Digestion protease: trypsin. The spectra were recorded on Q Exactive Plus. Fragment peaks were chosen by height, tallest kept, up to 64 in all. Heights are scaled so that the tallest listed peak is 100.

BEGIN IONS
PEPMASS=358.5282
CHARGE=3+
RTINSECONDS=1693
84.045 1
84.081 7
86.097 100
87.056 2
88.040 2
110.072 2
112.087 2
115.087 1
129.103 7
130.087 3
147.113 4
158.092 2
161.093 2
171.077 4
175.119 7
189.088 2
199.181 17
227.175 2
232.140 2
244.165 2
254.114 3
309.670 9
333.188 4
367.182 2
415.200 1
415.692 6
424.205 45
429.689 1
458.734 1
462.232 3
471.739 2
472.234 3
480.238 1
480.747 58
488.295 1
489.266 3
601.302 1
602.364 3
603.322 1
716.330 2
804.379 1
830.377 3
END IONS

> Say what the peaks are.
y1 175.119
y2 232.140
y3 333.188
y4 462.232
y5++ 309.670
y6++ 367.182
y7++ 424.205
y8++ 480.747
b2 227.175
y1-NH3 158.092
y5-NH3 601.302
y6-NH3 716.330
y7-NH3 830.377
y7-H2O++ 415.200
y7-NH3++ 415.692
y8-H2O++ 471.739
y8-NH3++ 472.234
a2 199.181
E-H2O immonium 84.045
L/I immonium 86.097
N immonium 87.056
D immonium 88.040
R-NH3 immonium 112.087

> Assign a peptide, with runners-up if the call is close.
IINDRETGR 0.99

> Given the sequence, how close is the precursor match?
Using the theoretical m/z of 358.5281, one obtains an error of +0.2 ppm.